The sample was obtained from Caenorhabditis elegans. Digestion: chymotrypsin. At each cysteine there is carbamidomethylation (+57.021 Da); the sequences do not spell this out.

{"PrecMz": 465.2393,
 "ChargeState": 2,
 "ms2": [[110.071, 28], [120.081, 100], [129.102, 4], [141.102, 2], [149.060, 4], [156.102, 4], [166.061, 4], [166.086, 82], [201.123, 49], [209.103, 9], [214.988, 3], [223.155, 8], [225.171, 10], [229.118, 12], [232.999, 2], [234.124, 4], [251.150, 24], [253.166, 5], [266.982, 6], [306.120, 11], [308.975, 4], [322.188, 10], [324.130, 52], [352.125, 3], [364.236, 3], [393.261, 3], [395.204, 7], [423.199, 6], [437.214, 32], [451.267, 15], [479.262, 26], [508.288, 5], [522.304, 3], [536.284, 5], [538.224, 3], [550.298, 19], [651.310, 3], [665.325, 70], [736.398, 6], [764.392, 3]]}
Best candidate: DILHADVF
Probability correct: 0.99
Precursor mass error: -1.5 ppm
Share of listed intensity explained: 86%
Bond coverage: 5 of 7
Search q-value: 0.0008
Protein match: Mitochondrial-processing peptidase subunit beta (mppb-1, Q23295)
Protein positions: 167-174
Species: Caenorhabditis elegans
Measured neutral mass: 928.464 Da
Stretches of unproven order: D1-I2, L3-H4
Labelled peaks: 166.086: y1+ | 229.118: b2+ | 479.262: b4+ | 550.298: b5+ | 665.325: b6+ | 764.392: b7+ | 201.123: a2+ | 451.267: a4+ | 522.304: a5+ | 736.398: a7+ | 209.103: int(HA) | 223.155: int(LH-CO) | 251.150: int(LH) | 322.188: int(LHA) | 324.130: int(HAD) | 364.236: int(ILH) | 423.199: int(HADV) | 437.214: int(LHAD) | 110.071: imm(H) | 120.081: imm(F)